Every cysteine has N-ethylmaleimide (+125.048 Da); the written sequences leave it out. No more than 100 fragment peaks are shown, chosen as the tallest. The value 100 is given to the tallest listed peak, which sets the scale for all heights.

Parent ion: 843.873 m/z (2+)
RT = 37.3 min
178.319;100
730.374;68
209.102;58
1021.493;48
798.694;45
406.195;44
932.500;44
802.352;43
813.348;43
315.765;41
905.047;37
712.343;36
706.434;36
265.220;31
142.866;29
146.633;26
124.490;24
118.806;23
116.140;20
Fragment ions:
406.195 → y4
730.374 → y7 +PQV
1021.493 → y9 +YQ
Ranked matches:
#1 QM(ox)DQFYQPQVGSDK 60%
#2 anything else 40%

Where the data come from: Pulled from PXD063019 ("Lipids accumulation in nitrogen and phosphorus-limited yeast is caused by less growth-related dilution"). Species listed for the study: Yarrowia lipolytica and Rhodotorula toruloides. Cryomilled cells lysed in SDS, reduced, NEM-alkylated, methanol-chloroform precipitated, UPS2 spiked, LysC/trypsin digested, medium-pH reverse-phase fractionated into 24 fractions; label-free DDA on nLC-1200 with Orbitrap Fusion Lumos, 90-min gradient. Sample conditions: strain: IFO0880; material: cells; method: label-free data-dependent acquisition, Orbitrap Fusion Lumos. Peptides were produced with trypsin as the protease. Fragmented by HCD.